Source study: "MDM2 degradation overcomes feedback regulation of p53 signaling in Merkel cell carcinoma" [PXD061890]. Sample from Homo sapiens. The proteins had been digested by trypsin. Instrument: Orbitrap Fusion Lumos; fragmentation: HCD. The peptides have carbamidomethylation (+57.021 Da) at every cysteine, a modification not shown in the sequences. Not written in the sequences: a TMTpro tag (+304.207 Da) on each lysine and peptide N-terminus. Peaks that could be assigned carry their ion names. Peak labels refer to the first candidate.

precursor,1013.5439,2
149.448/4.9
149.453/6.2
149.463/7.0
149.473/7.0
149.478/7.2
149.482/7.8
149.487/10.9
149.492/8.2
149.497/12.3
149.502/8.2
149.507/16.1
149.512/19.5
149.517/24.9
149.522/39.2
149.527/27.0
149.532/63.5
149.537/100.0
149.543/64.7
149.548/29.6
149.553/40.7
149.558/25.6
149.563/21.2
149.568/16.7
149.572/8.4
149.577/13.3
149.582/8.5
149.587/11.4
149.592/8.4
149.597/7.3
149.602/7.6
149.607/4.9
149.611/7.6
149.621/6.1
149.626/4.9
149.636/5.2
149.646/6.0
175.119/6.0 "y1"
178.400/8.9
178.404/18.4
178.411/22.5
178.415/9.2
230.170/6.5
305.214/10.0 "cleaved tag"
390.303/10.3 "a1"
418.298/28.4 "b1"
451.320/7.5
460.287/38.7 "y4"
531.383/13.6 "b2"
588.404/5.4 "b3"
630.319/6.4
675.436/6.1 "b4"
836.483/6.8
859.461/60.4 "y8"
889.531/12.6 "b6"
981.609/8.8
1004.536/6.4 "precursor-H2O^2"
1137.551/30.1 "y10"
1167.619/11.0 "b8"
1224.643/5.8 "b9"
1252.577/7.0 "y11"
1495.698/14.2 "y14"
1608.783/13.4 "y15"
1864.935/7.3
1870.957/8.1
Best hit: LLGSVDYDGINDAITR, probability 99%
Modifications: only the fixed ones | Chemical formula: C82[13C]7H145N21[15N]2O30 | Calculated mass: 2025.0703 Da | Bond coverage: 10 of 15 | From protein: Phosphatidylinositol 4-phosphate 3-kinase C2 domain-containing subunit beta (PIK3C2B, O00750) | Residues: 222-237 | Measured neutral mass: 2025.073 Da | Residues whose order the peaks leave open: Y7-D8, I10-D12, A13-T15